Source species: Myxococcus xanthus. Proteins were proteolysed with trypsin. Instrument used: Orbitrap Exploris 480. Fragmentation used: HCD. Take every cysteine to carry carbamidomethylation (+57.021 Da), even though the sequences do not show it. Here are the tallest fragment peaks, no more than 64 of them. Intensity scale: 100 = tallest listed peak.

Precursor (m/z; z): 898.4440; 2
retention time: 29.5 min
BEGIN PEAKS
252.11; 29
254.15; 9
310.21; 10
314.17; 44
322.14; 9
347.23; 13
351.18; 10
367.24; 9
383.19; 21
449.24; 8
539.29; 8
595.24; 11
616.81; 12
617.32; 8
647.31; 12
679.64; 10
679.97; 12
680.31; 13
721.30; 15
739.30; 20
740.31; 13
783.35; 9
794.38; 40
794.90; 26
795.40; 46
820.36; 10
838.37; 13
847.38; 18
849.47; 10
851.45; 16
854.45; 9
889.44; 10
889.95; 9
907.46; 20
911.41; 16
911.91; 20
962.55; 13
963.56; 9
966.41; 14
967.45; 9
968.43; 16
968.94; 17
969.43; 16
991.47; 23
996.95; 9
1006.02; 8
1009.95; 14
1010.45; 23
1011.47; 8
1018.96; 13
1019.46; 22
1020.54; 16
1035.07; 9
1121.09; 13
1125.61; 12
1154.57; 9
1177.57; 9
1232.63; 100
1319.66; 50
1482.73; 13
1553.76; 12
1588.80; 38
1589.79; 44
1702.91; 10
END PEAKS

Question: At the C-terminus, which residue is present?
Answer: It is arginine (R).

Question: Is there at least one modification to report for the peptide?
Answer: No.

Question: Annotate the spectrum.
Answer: y6 647.31; y7 +F 794.38; y8 +I 907.46; y9 +L 1020.54; y11 +PD 1232.63; y11^2+ 616.81; y12 +S 1319.66; y13 +Y 1482.73; y14 +A 1553.76; b3 +LEA 314.17; b8 889.44; int. AYS 322.14

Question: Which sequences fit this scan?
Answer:
* LEAYSPDLIFNTAEGR, very strong, 99%

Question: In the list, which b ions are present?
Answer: b3 and b8.

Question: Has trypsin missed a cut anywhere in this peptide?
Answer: Count: 0.

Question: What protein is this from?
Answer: D-alanine--D-alanine ligase (BHS09_20155, A0AAE6G1V8), residues 56 to 71; the same sequence is also encoded elsewhere (other genes: 1).

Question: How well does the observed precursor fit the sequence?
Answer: Since the calculated m/z is 898.4467, the error works out to -3.0 ppm.